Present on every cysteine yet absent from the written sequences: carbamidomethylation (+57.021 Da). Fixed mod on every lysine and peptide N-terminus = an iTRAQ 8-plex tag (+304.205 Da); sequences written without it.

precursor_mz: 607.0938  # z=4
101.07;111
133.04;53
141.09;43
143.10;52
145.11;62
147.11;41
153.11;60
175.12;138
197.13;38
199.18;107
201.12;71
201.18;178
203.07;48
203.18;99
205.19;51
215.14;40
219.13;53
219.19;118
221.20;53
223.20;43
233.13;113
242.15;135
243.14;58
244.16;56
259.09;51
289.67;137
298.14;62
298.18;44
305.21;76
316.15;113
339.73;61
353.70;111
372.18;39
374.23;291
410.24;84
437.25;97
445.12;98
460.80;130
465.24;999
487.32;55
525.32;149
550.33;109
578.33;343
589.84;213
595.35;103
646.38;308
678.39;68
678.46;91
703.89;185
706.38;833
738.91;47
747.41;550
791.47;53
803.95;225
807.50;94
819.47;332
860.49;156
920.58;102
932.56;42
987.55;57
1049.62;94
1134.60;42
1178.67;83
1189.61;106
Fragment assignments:
101.07	imm. Q
133.04	imm. C(cam)
175.12	y1
201.12	internal LS
203.07	internal SD
215.14	internal LE-CO
242.15	internal LQ
243.14	internal LE
259.09	internal EE
298.14	internal LSD-H2O
305.21	cleaved tag
316.15	internal LSD
339.73	y3^2
372.18	internal LEE
437.25	a1
460.80	y5^2
465.24	b1
525.32	y6^2
550.33	a2
578.33	b2
589.84	y7^2
646.38	y8^2
678.39	a3
678.46	y3
703.89	y9^2
706.38	b3
747.41	y10^2
791.47	a4
803.95	y11^2
807.50	y4
819.47	b4
860.49	y12^2
920.58	y5
932.56	b5
1049.62	y6
1178.67	y7
Assignment: CLQLLSDLEELEAKR 99%
Mods: only the fixed ones
Calculated mass: 2424.3508 Da
Explained intensity: 73%
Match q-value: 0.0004
From protein: Vacuolar ATPase assembly protein VMA22 (Ccdc115, F7FFC1)
Residues: 14-28

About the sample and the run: The sample material stems from Rattus rattus. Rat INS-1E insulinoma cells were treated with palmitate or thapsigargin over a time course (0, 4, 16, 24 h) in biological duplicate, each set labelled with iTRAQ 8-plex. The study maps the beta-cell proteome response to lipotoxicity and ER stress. Sample conditions: material: INS-1E insulinoma cells; strain: INS-1E. Peptides were produced with trypsin as the protease. MS instrument: LTQ Orbitrap Velos | fragmentation: HCD.